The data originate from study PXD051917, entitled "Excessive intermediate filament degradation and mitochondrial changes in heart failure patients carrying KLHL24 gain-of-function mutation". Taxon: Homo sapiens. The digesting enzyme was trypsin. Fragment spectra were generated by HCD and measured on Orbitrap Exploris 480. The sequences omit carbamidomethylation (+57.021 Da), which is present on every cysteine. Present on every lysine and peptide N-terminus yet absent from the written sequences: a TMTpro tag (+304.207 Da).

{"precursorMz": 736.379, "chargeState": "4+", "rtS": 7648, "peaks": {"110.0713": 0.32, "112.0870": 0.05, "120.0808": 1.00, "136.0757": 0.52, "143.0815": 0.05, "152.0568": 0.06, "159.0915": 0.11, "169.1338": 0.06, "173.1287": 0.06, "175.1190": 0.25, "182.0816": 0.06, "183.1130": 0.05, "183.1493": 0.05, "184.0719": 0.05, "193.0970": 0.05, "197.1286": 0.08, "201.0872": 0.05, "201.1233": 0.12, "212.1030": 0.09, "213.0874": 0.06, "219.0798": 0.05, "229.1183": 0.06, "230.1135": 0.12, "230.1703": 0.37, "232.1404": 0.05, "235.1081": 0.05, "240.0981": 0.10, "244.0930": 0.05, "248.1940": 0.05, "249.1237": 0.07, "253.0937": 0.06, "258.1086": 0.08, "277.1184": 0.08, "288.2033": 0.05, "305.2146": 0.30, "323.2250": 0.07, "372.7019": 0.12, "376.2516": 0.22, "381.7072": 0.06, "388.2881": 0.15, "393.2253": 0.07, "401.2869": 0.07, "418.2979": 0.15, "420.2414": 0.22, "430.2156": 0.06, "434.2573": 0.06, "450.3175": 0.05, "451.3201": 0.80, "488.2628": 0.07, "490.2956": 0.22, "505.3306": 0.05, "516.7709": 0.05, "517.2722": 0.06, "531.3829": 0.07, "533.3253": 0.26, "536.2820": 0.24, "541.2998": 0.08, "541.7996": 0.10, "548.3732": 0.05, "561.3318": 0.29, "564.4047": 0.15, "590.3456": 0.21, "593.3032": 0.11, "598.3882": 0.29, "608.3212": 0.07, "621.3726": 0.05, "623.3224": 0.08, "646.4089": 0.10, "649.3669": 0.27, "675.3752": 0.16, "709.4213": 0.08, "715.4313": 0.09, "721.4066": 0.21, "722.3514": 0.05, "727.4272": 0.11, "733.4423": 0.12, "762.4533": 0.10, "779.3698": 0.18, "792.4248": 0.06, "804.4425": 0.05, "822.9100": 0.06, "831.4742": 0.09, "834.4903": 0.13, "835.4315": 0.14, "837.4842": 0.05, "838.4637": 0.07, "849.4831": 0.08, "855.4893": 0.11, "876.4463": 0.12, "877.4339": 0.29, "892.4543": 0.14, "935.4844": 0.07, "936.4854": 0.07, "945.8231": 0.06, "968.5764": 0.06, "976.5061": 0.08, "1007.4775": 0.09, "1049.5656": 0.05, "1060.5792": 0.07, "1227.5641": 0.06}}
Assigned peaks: {"120.0808": "imm. F", "451.3201": "y(1)", "305.2146": "whole tag", "598.3882": "y(2)", "877.4339": "b(7)", "561.3318": "b(4)", "490.2956": "b(3)", "376.2516": "b(1)", "675.3752": "b(5)", "855.4893": "y(4)", "727.4272": "y(3)", "976.5061": "b(8)", "709.4213": "y(3)-H2O", "838.4637": "y(4)-NH3", "792.4248": "y(10)-H2O++", "968.5764": "y(5)", "837.4842": "y(4)-H2O"}
First choice: AGGANSN[Deamidated]VFSMFEQTQIQEFK
Probability correct: 75%
Competing matches: AGGANSNVFSMFEQTQIQEFK selected as M+1 [10%]
A deamidated peptide is hard to tell from a heavier isotope of the unmodified one.
Protein: Myosin regulatory light chain 2, ventricular/cardiac muscle isoform (MYL2, P10916) | Position in protein: 10-30 | Protein's organism: Homo sapiens | Measured neutral mass: 2941.487 Da